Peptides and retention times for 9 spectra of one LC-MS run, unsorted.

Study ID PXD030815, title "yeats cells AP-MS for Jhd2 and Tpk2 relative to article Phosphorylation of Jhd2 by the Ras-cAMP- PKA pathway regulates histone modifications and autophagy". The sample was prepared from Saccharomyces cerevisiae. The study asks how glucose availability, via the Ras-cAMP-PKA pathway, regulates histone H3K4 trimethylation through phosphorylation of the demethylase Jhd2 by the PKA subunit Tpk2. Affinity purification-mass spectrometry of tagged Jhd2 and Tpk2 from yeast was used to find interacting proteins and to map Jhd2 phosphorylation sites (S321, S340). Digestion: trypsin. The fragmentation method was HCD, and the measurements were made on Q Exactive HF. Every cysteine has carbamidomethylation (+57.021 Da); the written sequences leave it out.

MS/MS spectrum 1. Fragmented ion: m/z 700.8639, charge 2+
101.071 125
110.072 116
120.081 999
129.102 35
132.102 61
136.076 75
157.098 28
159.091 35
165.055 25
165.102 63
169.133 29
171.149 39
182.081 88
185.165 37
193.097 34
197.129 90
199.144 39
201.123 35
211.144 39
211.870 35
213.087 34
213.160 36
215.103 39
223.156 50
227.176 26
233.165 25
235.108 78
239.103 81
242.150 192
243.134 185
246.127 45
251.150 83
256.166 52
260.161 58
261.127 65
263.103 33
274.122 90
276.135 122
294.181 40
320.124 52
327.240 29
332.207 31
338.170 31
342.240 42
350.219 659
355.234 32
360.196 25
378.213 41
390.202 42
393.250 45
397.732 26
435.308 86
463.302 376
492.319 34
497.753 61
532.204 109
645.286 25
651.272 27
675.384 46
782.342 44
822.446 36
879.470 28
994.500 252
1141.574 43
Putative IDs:
- LVHIPDFGDFQL [high]
Peak labels:
- 101.071: Q immonium
- 110.072: H immonium
- 120.081: F immonium
- 132.102: y(1)
- 185.165: a(2)
- 211.144: internal IP
- 213.087: internal PD
- 213.160: b(2)
- 223.156: internal HI-CO
- 235.108: internal DF-CO
- 242.150: y(2)-H2O
- 243.134: y(2)-NH3
- 251.150: internal HI
- 260.161: y(2)
- 263.103: internal DF
- 276.135: internal FQ
- 320.124: internal DFG
- 332.207: b(3)-H2O
- 350.219: b(3)
- 390.202: y(3)-NH3
- 435.308: a(4)
- 463.302: b(4)
- 497.753: b(9)^2+
- 532.204: internal PDFGD
- 675.384: b(6)
- 822.446: b(7)
- 879.470: b(8)
- 994.500: b(9)
- 1141.574: b(10)
Eluted at 58.6 min

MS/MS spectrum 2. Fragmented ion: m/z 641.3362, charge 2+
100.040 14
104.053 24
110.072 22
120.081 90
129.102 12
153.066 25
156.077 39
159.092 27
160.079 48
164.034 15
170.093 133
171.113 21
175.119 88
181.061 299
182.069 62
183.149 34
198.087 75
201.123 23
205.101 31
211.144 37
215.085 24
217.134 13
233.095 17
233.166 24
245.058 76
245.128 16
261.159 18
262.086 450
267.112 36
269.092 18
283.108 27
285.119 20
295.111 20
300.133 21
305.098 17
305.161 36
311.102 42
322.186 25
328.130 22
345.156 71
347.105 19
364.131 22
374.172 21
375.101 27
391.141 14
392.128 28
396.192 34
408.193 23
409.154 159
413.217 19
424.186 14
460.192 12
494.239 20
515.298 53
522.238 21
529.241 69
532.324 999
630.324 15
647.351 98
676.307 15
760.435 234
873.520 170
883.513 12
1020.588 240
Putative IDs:
- NM[+15.9949]FILDPIFR [high]
Peak labels:
- 104.053: M immonium
- 120.081: F immonium
- 175.119: y(1)
- 183.149: internal PI-CO
- 198.087: b(2)-CH4SO
- 211.144: internal PI
- 233.166: internal FI-CO
- 245.058: b(2)-NH3
- 261.159: internal FI
- 262.086: b(2)
- 295.111: internal M[+15.9949]F
- 305.161: y(2)-NH3
- 322.186: y(2)
- 345.156: b(3)-CH4SO
- 391.141: b(3)-H2O
- 392.128: b(3)-NH3
- 408.193: internal M[+15.9949]FI
- 409.154: b(3)
- 515.298: y(4)-NH3
- 522.238: b(4)
- 532.324: y(4)
- 630.324: y(5)-NH3
- 647.351: y(5)
- 760.435: y(6)
- 873.520: y(7)
- 1020.588: y(8)
Eluted at 56.1 min

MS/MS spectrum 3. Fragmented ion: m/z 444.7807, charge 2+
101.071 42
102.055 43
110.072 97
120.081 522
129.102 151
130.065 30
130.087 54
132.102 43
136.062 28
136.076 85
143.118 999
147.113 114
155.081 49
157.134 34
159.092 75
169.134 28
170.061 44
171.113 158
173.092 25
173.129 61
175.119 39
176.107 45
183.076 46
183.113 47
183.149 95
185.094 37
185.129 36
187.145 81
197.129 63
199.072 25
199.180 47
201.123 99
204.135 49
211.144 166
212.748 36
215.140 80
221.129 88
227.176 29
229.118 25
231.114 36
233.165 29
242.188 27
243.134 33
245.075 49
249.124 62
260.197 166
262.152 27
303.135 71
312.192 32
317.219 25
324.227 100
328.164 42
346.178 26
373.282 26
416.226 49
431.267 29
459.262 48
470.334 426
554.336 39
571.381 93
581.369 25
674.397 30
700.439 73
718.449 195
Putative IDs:
- GIFTPLLK [high]
Peak labels:
- 120.081: F immonium
- 129.102: y(1)-H2O
- 130.087: y(1)-NH3
- 143.118: a(2)
- 147.113: y(1)
- 171.113: b(2)
- 183.149: internal PL-CO
- 199.180: internal LL-CO
- 211.144: internal PL
- 221.129: internal FT-CO
- 227.176: internal LL
- 231.114: internal FT-H2O
- 242.188: y(2)-H2O
- 249.124: internal FT
- 260.197: y(2)
- 312.192: internal TPL
- 324.227: internal PLL
- 328.164: internal FTP-H2O
- 346.178: internal FTP
- 373.282: y(3)
- 459.262: internal IFTP
- 470.334: y(4)
- 571.381: y(5)
- 700.439: y(6)-H2O
- 718.449: y(6)
Eluted at 45.5 min

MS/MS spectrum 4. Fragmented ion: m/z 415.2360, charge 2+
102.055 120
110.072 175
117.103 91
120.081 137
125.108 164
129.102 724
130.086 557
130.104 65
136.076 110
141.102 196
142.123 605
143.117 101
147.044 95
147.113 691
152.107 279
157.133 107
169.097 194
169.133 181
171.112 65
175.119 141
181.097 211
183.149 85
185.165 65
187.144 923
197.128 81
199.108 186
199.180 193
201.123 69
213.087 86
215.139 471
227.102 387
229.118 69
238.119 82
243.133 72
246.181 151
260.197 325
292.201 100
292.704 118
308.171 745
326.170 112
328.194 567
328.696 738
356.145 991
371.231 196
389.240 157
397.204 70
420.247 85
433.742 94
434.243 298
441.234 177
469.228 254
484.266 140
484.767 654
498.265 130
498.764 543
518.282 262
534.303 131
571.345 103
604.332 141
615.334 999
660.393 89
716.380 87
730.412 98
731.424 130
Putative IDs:
- LTPEEIK [high]
Peak labels:
- 102.055: E immonium
- 129.102: y(1)-H2O
- 130.086: y(1)-NH3
- 130.104: y(1)-H2O isotope
- 147.113: y(1)
- 187.144: a(2)
- 197.128: b(2)-H2O
- 215.139: b(2)
- 260.197: y(2)
- 308.171: y(5)^2+
- 356.145: internal PEE
- 371.231: y(3)-H2O
- 389.240: y(3)
- 441.234: b(4)
- 469.228: internal PEEI
- 518.282: y(4)
- 615.334: y(5)
- 716.380: y(6)
Eluted at 11.5 min

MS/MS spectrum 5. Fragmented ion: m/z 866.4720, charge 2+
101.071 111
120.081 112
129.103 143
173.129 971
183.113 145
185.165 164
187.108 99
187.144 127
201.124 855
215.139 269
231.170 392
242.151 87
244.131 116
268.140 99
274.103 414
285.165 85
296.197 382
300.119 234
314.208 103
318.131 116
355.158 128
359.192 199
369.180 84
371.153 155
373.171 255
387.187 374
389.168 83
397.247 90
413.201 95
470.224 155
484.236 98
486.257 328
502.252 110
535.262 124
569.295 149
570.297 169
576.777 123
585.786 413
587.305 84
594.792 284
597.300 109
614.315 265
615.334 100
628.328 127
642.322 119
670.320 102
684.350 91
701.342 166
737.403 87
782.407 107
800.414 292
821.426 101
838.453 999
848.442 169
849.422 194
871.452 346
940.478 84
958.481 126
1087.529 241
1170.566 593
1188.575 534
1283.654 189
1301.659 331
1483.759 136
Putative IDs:
- DKEIQSVASETLISIV [high]
Peak labels:
- 101.071: Q immonium
- 231.170: y(2)
- 244.131: b(2)
- 296.197: internal LIS-H2O
- 300.119: internal SET-H2O
- 314.208: internal LIS
- 318.131: internal SET
- 355.158: b(3)-H2O
- 373.171: b(3)
- 387.187: internal VASE
- 389.168: internal ASET
- 486.257: b(4)
- 535.262: b(10)-H2O^2+
- 585.786: b(11)-H2O^2+
- 594.792: b(11)^2+
- 614.315: b(5)
- 642.322: b(12)-H2O^2+
- 701.342: b(6)
- 782.407: b(7)-H2O
- 800.414: b(7)
- 871.452: b(8)
- 940.478: b(9)-H2O
- 958.481: b(9)
- 1087.529: b(10)
- 1170.566: b(11)-H2O
- 1188.575: b(11)
- 1283.654: b(12)-H2O
- 1301.659: b(12)
- 1483.759: b(14)-H2O
Eluted at 58.1 min

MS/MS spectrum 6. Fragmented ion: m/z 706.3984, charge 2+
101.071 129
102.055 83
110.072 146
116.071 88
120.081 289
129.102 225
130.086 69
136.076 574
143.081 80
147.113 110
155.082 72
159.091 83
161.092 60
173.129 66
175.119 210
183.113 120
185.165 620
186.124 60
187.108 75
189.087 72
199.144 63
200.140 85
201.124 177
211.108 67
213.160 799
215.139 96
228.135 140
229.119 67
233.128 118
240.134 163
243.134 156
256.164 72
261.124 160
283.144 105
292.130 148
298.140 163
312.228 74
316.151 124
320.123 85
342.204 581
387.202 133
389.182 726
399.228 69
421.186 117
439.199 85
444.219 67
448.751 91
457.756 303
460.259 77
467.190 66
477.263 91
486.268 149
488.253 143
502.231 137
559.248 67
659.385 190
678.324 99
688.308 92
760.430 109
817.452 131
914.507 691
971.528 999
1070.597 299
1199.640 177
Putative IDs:
- VLEVGPGTGNLTVR [high]
Peak labels:
- 102.055: E immonium
- 155.082: internal GP
- 173.129: internal TV-CO
- 175.119: y(1)
- 183.113: internal TV-H2O
- 185.165: a(2)
- 200.140: internal NL-CO
- 201.124: internal TV
- 211.108: internal EV-H2O
- 213.160: b(2)
- 215.139: internal LT
- 228.135: internal NL
- 229.119: internal EV
- 243.134: internal LE
- 342.204: b(3)
- 448.751: y(9)-H2O^2+
- 457.756: y(9)^2+
- 477.263: y(10)-H2O^2+
- 486.268: y(10)^2+
- 659.385: y(6)
- 760.430: y(7)
- 817.452: y(8)
- 914.507: y(9)
- 971.528: y(10)
- 1070.597: y(11)
- 1199.640: y(12)
Eluted at 27.3 min

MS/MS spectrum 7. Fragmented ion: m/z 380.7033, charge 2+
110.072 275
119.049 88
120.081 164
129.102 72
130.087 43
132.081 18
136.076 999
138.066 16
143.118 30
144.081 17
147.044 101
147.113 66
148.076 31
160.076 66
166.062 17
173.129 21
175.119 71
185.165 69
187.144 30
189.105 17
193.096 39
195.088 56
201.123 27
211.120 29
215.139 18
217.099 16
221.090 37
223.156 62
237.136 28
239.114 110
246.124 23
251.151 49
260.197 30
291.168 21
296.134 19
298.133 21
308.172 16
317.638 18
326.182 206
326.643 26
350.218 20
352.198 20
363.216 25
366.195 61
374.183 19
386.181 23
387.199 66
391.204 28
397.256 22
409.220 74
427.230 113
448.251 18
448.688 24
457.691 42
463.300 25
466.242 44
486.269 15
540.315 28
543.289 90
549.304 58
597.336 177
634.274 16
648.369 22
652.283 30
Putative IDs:
- YGITHGL [fairly high]
Peak labels:
- 110.072: H immonium
- 136.076: Y immonium
- 187.144: internal IT-CO
- 193.096: a(2)
- 195.088: internal HG
- 211.120: internal TH-CO
- 215.139: internal IT
- 221.090: b(2)
- 239.114: internal TH
- 296.134: internal THG
- 308.172: y(3)-H2O
- 326.182: y(3)
- 352.198: internal ITH
- 409.220: y(4)-H2O
- 427.230: y(4)
- 540.315: y(5)
- 597.336: y(6)
Eluted at 14.0 min

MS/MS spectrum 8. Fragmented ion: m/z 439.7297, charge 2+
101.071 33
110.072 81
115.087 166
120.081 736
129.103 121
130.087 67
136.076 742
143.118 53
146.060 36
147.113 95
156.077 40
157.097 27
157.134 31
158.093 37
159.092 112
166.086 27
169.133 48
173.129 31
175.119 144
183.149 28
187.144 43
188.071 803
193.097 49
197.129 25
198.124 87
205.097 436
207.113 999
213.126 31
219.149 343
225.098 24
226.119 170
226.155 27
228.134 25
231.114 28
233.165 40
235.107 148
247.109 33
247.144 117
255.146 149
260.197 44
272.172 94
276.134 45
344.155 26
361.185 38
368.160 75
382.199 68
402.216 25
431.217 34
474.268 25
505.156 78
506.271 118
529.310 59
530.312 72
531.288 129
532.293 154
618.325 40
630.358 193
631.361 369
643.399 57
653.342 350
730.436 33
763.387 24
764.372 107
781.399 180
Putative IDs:
- PQFSFPR [high]
Peak labels:
- 101.071: Q immonium
- 120.081: F immonium
- 158.093: y(1)-NH3
- 175.119: y(1)
- 198.124: a(2)
- 226.119: b(2)
- 255.146: y(2)-NH3
- 272.172: y(2)
- 382.199: y(6)-H2O^2+
- 402.216: y(3)-NH3
- 431.217: prec-NH3^2+
- 506.271: y(4)
- 653.342: y(5)
- 763.387: y(6)-H2O
- 764.372: y(6)-NH3
- 781.399: y(6)
Eluted at 19.0 min

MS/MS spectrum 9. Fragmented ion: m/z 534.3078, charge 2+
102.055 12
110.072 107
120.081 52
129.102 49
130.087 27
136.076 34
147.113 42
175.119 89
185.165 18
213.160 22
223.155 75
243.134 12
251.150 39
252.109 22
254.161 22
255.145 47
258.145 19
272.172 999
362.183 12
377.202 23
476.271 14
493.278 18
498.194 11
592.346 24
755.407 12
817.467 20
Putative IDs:
- HIELVVTEK [high]
Peak labels:
- 102.055: E immonium
- 110.072: H immonium
- 129.102: y(1)-H2O
- 130.087: y(1)-NH3
- 147.113: y(1)
- 223.155: a(2)
- 251.150: b(2)
- 258.145: y(2)-H2O
- 362.183: b(3)-H2O
- 377.202: y(3)
- 476.271: y(4)
- 493.278: b(4)
- 592.346: b(5)
- 817.467: y(7)
Eluted at 13.5 min